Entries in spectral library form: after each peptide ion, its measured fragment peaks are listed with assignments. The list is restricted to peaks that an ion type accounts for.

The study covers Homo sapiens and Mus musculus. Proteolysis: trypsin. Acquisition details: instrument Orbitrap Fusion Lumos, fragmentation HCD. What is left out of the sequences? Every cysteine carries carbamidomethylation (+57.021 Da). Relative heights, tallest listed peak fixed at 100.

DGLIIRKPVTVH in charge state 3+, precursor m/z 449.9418
145.06	8	a2
156.08	74	y1
173.06	8	b2
255.15	10	y2
258.15	8	a3
276.66	14	y5++
286.14	22	b3
354.90	10	y9+++
356.19	9	y3
392.59	10	y10+++
398.29	10	internal IRK
411.60	11	y11+++
418.76	8	y7++
443.94	7	p-H2O+++
475.30	59	y8++
511.37	13	internal IIRK
522.84	7	y9-H2O++
531.84	100	y9++
552.31	13	y5
588.38	14	y10++
616.90	9	y11++
796.50	7	b7
Certainty: 99%

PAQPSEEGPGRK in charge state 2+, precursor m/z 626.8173
141.10	6	a2
169.10	9	b2
269.16	6	a3
279.15	1	b3-H2O
297.16	36	b3
457.29	2	y4
478.74	5	y9++
514.31	9	y5
533.77	12	y10-H2O++
534.26	16	y10-NH3++
542.77	5	y10++
553.77	2	b11++
578.29	3	y11++
610.28	1	b6
617.81	3	p-H2O++
618.31	4	p-NH3++
643.35	4	y6
739.33	2	b7
772.39	2	y7
859.43	5	y8
938.47	4	y9-H2O
939.45	2	y9-NH3
956.48	100	y9
1067.51	3	y10-NH3
1084.54	7	y10
1155.57	5	y11
Certainty: 99%